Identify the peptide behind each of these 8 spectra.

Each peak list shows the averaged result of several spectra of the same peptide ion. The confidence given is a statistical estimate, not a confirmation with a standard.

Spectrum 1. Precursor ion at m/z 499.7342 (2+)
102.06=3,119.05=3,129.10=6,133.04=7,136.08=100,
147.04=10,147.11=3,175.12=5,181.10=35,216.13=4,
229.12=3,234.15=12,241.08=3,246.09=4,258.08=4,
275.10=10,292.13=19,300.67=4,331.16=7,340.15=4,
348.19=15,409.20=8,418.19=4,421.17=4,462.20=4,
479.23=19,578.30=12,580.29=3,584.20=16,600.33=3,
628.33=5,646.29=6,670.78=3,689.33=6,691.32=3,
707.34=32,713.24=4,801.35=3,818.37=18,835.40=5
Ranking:
1) YQEVMNSK	0.99
Elemental formula: C42H67N11O15S; Theoretical neutral mass: 997.4539 Da; Explained intensity: 70%; Cleavages seen: 7 of 7
What each peak is:
102.06=3 <Imm-E>,119.05=3 <n/a>,129.10=6 <y1-H2O>,133.04=7 <n/a>,136.08=100 <Imm-Y>,
147.04=10 <n/a>,147.11=3 <y1>,175.12=5 <n/a>,181.10=35 <n/a>,216.13=4 <y2-H2O>,
229.12=3 <int(EV)>,234.15=12 <y2>,241.08=3 <n/a>,246.09=4 <int(MN)>,258.08=4 <n/a>,
275.10=10 <b2-NH3>,292.13=19 <b2>,300.67=4 <n/a>,331.16=7 <y3-NH3>,340.15=4 <n/a>,
348.19=15 <y3>,409.20=8 <y7-H2O^2>,418.19=4 <n/a>,421.17=4 <b3>,462.20=4 <y4-NH3>,
479.23=19 <y4>,578.30=12 <y5>,580.29=3 <n/a>,584.20=16 <n/a>,600.33=3 <n/a>,
628.33=5 <n/a>,646.29=6 <n/a>,670.78=3 <n/a>,689.33=6 <y6-H2O>,691.32=3 <n/a>,
707.34=32 <y6>,713.24=4 <n/a>,801.35=3 <n/a>,818.37=18 <y7-NH3>,835.40=5 <y7>

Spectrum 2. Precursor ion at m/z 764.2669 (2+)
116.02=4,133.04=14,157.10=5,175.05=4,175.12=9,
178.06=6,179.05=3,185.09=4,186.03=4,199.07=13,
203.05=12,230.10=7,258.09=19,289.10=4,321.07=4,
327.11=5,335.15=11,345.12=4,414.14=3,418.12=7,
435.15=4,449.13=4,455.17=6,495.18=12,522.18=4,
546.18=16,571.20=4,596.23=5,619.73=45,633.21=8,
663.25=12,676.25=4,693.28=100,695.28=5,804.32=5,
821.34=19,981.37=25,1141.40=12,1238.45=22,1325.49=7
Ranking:
1) (ac)-C(cam)SPC(cam)C(cam)QPTC(cam)C(cam)R	0.99
Elemental formula: C55H90N20O21S5; Theoretical neutral mass: 1526.5193 Da; Explained intensity: 87%; Cleavages seen: 10 of 10
What each peak is:
116.02=4 <n/a>,133.04=14 <Imm-C(cam)>,157.10=5 <int(SP-CO)>,175.05=4 <a1>,175.12=9 <y1>,
178.06=6 <n/a>,179.05=3 <n/a>,185.09=4 <int(SP)>,186.03=4 <n/a>,199.07=13 <n/a>,
203.05=12 <b1>,230.10=7 <int(PC(cam)-CO)>,258.09=19 <int(PC(cam))>,289.10=4 <int(C(cam)Q)>,321.07=4 <int(C(cam)C(cam))>,
327.11=5 <int(SPC(cam)-H2O)>,335.15=11 <y2>,345.12=4 <int(SPC(cam))>,414.14=3 <n/a>,418.12=7 <int(PC(cam)C(cam))>,
435.15=4 <n/a>,449.13=4 <int(C(cam)C(cam)Q)>,455.17=6 <n/a>,495.18=12 <y3>,522.18=4 <n/a>,
546.18=16 <int(PC(cam)C(cam)Q)>,571.20=4 <y8^2>,596.23=5 <y4>,619.73=45 <y9^2>,633.21=8 <n/a>,
663.25=12 <y10^2>,676.25=4 <y5-NH3>,693.28=100 <y5>,695.28=5 <n/a>,804.32=5 <y6-NH3>,
821.34=19 <y6>,981.37=25 <y7>,1141.40=12 <y8>,1238.45=22 <y9>,1325.49=7 <y10>

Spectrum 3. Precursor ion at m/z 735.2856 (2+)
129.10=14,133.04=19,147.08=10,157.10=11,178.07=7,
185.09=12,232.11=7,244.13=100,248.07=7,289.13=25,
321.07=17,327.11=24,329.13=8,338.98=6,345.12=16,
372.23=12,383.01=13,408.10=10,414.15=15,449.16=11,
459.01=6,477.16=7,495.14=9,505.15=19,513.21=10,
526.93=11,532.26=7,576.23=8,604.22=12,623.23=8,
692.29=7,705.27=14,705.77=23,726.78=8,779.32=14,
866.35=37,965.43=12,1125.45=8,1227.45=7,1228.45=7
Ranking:
1) PSC(cam)C(cam)VSSC(cam)C(cam)KPQ	0.99
Elemental formula: C55H92N18O21S4; Theoretical neutral mass: 1468.5567 Da; Explained intensity: 73%; Cleavages seen: 10 of 11
What each peak is:
129.10=14 <n/a>,133.04=19 <Imm-C(cam)>,147.08=10 <y1>,157.10=11 <a2>,178.07=7 <n/a>,
185.09=12 <b2>,232.11=7 <n/a>,244.13=100 <y2>,248.07=7 <int(SC(cam))>,289.13=25 <int(C(cam)K)>,
321.07=17 <int(C(cam)C(cam))>,327.11=24 <b3-H2O>,329.13=8 <n/a>,338.98=6 <n/a>,345.12=16 <b3>,
372.23=12 <y3>,383.01=13 <n/a>,408.10=10 <int(SC(cam)C(cam))>,414.15=15 <n/a>,449.16=11 <int(C(cam)C(cam)K)>,
459.01=6 <n/a>,477.16=7 <a4>,495.14=9 <int(SSC(cam)C(cam))>,505.15=19 <b4>,513.21=10 <n/a>,
526.93=11 <n/a>,532.26=7 <y4>,576.23=8 <a5>,604.22=12 <b5>,623.23=8 <n/a>,
692.29=7 <y5>,705.27=14 <n/a>,705.77=23 <n/a>,726.78=8 <precursor-NH3^2>,779.32=14 <y6>,
866.35=37 <y7>,965.43=12 <y8>,1125.45=8 <y9>,1227.45=7 <n/a>,1228.45=7 <n/a>

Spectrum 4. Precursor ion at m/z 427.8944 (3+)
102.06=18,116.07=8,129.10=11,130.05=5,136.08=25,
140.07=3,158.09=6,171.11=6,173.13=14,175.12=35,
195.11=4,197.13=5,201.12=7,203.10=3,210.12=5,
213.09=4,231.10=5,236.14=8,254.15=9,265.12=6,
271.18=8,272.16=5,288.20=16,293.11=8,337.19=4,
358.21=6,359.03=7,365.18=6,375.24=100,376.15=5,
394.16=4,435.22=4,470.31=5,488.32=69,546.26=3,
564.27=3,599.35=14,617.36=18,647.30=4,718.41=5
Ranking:
1) (ac)-TKYETELSLR	0.99
Elemental formula: C56H92N14O20; Theoretical neutral mass: 1280.6612 Da; Explained intensity: 87%; Cleavages seen: 8 of 9
What each peak is:
102.06=18 <Imm-E>,116.07=8 <a1>,129.10=11 <n/a>,130.05=5 <n/a>,136.08=25 <Imm-Y>,
140.07=3 <n/a>,158.09=6 <y1-NH3>,171.11=6 <n/a>,173.13=14 <int(LS-CO)>,175.12=35 <y1>,
195.11=4 <n/a>,197.13=5 <n/a>,201.12=7 <int(LS)>,203.10=3 <int(ET-CO)>,210.12=5 <n/a>,
213.09=4 <int(ET-H2O)>,231.10=5 <int(ET)>,236.14=8 <n/a>,254.15=9 <b2-H2O>,265.12=6 <int(YE-CO)>,
271.18=8 <y2-NH3>,272.16=5 <b2>,288.20=16 <y2>,293.11=8 <int(YE)>,337.19=4 <n/a>,
358.21=6 <y3-NH3>,359.03=7 <n/a>,365.18=6 <n/a>,375.24=100 <y3>,376.15=5 <int(YET-H2O)>,
394.16=4 <int(YET)>,435.22=4 <b3>,470.31=5 <y4-H2O>,488.32=69 <y4>,546.26=3 <b4-H2O>,
564.27=3 <b4>,599.35=14 <y5-H2O>,617.36=18 <y5>,647.30=4 <b5-H2O>,718.41=5 <y6>

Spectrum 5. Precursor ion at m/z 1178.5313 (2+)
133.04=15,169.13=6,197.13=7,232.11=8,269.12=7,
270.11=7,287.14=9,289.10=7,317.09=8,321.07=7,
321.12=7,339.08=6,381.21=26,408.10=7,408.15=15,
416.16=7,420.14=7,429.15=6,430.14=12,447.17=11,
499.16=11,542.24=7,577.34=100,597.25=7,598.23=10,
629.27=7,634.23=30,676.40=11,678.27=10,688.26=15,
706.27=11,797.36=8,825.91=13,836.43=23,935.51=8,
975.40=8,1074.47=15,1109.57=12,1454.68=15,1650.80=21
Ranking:
1) QASC(cam)C(cam)VPVGC(cam)QSSVC(cam)VPVSFK	0.99
Elemental formula: C97H158N28O32S4; Theoretical neutral mass: 2355.0480 Da; Explained intensity: 74%; Cleavages seen: 10 of 20; From protein: Keratin-associated protein 12-2 (KRTAP12-2, P59991); Protein positions: 31-51
What each peak is:
133.04=15 <Imm-C(cam)>,169.13=6 <int(VP-CO)>,197.13=7 <int(VP)>,232.11=8 <n/a>,269.12=7 <b3-H2O>,
270.11=7 <b3-NH3>,287.14=9 <b3>,289.10=7 <int(C(cam)Q)>,317.09=8 <n/a>,321.07=7 <int(C(cam)C(cam))>,
321.12=7 <n/a>,339.08=6 <n/a>,381.21=26 <y3>,408.10=7 <int(SC(cam)C(cam))>,408.15=15 <n/a>,
416.16=7 <n/a>,420.14=7 <int(C(cam)C(cam)V)>,429.15=6 <b4-H2O>,430.14=12 <b4-NH3>,447.17=11 <b4>,
499.16=11 <n/a>,542.24=7 <int(PVGC(cam)Q)>,577.34=100 <y5>,597.25=7 <n/a>,598.23=10 <n/a>,
629.27=7 <int(PVGC(cam)QS)>,634.23=30 <n/a>,676.40=11 <y6>,678.27=10 <a6>,688.26=15 <b6-H2O>,
706.27=11 <b6>,797.36=8 <n/a>,825.91=13 <y15^2>,836.43=23 <y7>,935.51=8 <y8>,
975.40=8 <n/a>,1074.47=15 <n/a>,1109.57=12 <y10>,1454.68=15 <y13>,1650.80=21 <y15>

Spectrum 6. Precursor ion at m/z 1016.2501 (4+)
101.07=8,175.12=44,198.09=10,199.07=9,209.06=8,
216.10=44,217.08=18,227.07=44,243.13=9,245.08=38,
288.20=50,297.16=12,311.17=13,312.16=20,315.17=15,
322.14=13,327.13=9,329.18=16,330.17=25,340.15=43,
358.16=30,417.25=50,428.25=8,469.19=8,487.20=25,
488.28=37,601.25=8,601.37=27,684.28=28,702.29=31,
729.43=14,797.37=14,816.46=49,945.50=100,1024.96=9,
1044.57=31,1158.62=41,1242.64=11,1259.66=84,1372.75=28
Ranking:
1) (ac)-DSLENTLTESEAHYSSQLSQVQSLITNVESQLAEIR	0.90
Elemental formula: C171H277N47O67; Theoretical neutral mass: 4060.9713 Da; Explained intensity: 94%; Cleavages seen: 17 of 35; From protein: Keratin, type I cuticular Ha4 (KRT34, O76011); Protein positions: 294-329
What each peak is:
101.07=8 <Imm-Q>,175.12=44 <y1>,198.09=10 <int(NT-H2O)>,199.07=9 <n/a>,209.06=8 <n/a>,
216.10=44 <int(NT)>,217.08=18 <a2>,227.07=44 <b2-H2O>,243.13=9 <int(LE)>,245.08=38 <b2>,
288.20=50 <y2>,297.16=12 <int(SQV-H2O)>,311.17=13 <int(NTL-H2O)>,312.16=20 <n/a>,315.17=15 <int(SQV)>,
322.14=13 <n/a>,327.13=9 <n/a>,329.18=16 <int(NTL)>,330.17=25 <a3>,340.15=43 <b3-H2O>,
358.16=30 <b3>,417.25=50 <y3>,428.25=8 <int(LSQV)>,469.19=8 <b4-H2O>,487.20=25 <b4>,
488.28=37 <y4>,601.25=8 <b5>,601.37=27 <y5>,684.28=28 <b6-H2O>,702.29=31 <b6>,
729.43=14 <y6>,797.37=14 <b7-H2O>,816.46=49 <y7>,945.50=100 <y8>,1024.96=9 <n/a>,
1044.57=31 <y9>,1158.62=41 <y10>,1242.64=11 <y11-NH3>,1259.66=84 <y11>,1372.75=28 <y12>

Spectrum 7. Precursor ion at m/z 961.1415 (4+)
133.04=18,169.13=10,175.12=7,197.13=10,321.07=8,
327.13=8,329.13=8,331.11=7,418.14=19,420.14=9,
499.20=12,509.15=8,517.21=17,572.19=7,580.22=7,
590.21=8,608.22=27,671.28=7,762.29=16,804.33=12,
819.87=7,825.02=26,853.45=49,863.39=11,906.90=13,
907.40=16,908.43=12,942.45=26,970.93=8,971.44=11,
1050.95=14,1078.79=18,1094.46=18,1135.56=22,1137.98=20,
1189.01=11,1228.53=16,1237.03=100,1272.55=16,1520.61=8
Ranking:
1) STC(cam)C(cam)VPVSSC(cam)C(cam)APTSSC(cam)QSSC(cam)C(cam)RPASC(cam)VSLLC(cam)R	0.90
Elemental formula: C145H245N49O55S9; Theoretical neutral mass: 3840.5367 Da; Explained intensity: 67%; Cleavages seen: 13 of 32; From protein: Keratin-associated protein 10-11 (KRTAP10-11, P60412); Protein positions: 247-279
What each peak is:
133.04=18 <Imm-C(cam)>,169.13=10 <int(VP-CO)>,175.12=7 <y1>,197.13=10 <int(VP)>,321.07=8 <int(C(cam)C(cam))>,
327.13=8 <n/a>,329.13=8 <int(C(cam)AP)>,331.11=7 <b3-H2O>,418.14=19 <n/a>,420.14=9 <int(C(cam)C(cam)V)>,
499.20=12 <n/a>,509.15=8 <b4>,517.21=17 <n/a>,572.19=7 <n/a>,580.22=7 <a5>,
590.21=8 <b5-H2O>,608.22=27 <b5>,671.28=7 <n/a>,762.29=16 <n/a>,804.33=12 <b7>,
819.87=7 <y13^2>,825.02=26 <y21^3>,853.45=49 <n/a>,863.39=11 <y14^2>,906.90=13 <y15^2>,
907.40=16 <y15^2 iso1>,908.43=12 <n/a>,942.45=26 <n/a>,970.93=8 <y16^2>,971.44=11 <y16^2 iso1>,
1050.95=14 <y17^2>,1078.79=18 <y28^3>,1094.46=18 <y18^2>,1135.56=22 <n/a>,1137.98=20 <y19^2>,
1189.01=11 <n/a>,1228.53=16 <y21-NH3^2>,1237.03=100 <y21^2>,1272.55=16 <y22^2>,1520.61=8 <n/a>

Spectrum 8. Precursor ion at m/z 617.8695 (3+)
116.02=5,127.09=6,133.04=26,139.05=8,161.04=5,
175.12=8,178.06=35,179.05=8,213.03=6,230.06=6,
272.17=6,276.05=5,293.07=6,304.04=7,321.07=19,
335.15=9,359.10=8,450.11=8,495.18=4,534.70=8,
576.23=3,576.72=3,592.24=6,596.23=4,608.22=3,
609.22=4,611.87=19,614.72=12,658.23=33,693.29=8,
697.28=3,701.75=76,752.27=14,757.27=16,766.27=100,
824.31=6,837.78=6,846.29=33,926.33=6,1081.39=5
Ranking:
1) C(cam)C(cam)ESSC(cam)C(cam)RPC(cam)C(cam)C(cam)R	0.99
Elemental formula: C63H106N26O25S7; Theoretical neutral mass: 1850.5867 Da; Explained intensity: 72%; Cleavages seen: 10 of 12; From protein: Keratin-associated protein 4-6 (KRTAP4-6, Q9BYQ5); Protein positions: 154-166
What each peak is:
116.02=5 <n/a>,127.09=6 <n/a>,133.04=26 <a1>,139.05=8 <n/a>,161.04=5 <n/a>,
175.12=8 <y1>,178.06=35 <n/a>,179.05=8 <n/a>,213.03=6 <n/a>,230.06=6 <n/a>,
272.17=6 <n/a>,276.05=5 <n/a>,293.07=6 <a2>,304.04=7 <n/a>,321.07=19 <b2>,
335.15=9 <y2>,359.10=8 <n/a>,450.11=8 <b3>,495.18=4 <y3>,534.70=8 <y7^2>,
576.23=3 <n/a>,576.72=3 <n/a>,592.24=6 <n/a>,596.23=4 <n/a>,608.22=3 <n/a>,
609.22=4 <n/a>,611.87=19 <precursor-H2O^3>,614.72=12 <y8^2>,658.23=33 <y9^2>,693.29=8 <n/a>,
697.28=3 <n/a>,701.75=76 <y10^2>,752.27=14 <y5>,757.27=16 <y11-H2O^2>,766.27=100 <y11^2>,
824.31=6 <n/a>,837.78=6 <y12-NH3^2>,846.29=33 <y12^2>,926.33=6 <n/a>,1081.39=5 <n/a>

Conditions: Source species: Homo sapiens. Precursors were fragmented using HCD.